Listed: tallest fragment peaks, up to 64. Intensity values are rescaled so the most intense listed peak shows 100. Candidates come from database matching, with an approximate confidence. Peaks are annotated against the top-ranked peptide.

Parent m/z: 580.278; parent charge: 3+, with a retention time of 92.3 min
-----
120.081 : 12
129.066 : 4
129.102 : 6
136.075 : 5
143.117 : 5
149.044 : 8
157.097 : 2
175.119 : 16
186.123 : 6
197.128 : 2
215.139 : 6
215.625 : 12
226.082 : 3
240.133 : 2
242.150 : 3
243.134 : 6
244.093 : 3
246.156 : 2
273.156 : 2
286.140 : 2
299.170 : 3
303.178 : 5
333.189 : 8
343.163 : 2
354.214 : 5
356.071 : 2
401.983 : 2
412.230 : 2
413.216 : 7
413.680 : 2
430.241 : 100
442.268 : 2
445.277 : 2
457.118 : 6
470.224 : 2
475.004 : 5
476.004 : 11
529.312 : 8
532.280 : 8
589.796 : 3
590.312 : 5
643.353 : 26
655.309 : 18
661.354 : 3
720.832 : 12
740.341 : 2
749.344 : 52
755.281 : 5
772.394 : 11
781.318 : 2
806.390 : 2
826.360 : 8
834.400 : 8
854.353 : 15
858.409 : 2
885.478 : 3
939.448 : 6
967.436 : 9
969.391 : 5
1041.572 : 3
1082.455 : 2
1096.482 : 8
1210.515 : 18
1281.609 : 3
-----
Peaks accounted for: 175.119 -> y1 +R, 246.156 -> y2 +A, 333.189 -> y3 +S, 430.241 -> y4 +P, 215.625 -> y4²⁺, 529.312 -> y5 +V, 643.353 -> y6 +N, 772.394 -> y7 +E, 885.478 -> y8 +L, 1041.572 -> y10 +GV, 589.796 -> y11²⁺ +D(na), 655.309 -> y12²⁺ +M, 720.832 -> y13²⁺ +M, 749.344 -> y14²⁺ +G, 834.400 -> y16²⁺ +GL, 129.066 -> b2 +AG, 242.150 -> b3 +L, 299.170 -> b4 +G, 755.281 -> b8, 854.353 -> b9 +V, 967.436 -> b10 +L, 1096.482 -> b11 +E, 1210.515 -> b12 +N, 412.230 -> y4-H2O, 413.216 -> y4-NH3, 740.341 -> y14-H2O²⁺, 826.360 -> a9, 129.102 -> internal-GV-CO, 157.097 -> internal-GV, 197.128 -> internal-VP, 215.139 -> internal-LE-CO, 226.082 -> internal-EN-H2O, 243.134 -> internal-LE, 244.093 -> internal-EN, 343.163 -> internal-ENV, 457.118 -> internal-GMMD(na)
Putative IDs:
#1 AGLGMMDGVLENVPSAR and a sodium ion in place of a proton (+21.982 Da), position not fixed by the fragments | very likely, 90%
Protein's organism: Escherichia coli | Precursor neutral mass: 1737.812 Da

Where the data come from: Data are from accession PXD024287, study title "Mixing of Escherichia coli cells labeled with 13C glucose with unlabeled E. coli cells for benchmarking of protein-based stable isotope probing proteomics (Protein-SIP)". Sample source (organism): Escherichia coli. Conditions of this sample: strain: K-12; material: cell pellet; medium: M9 minimal medium with glucose. The digesting enzyme was trypsin. Fragmentation: HCD; instrument: Q Exactive Plus.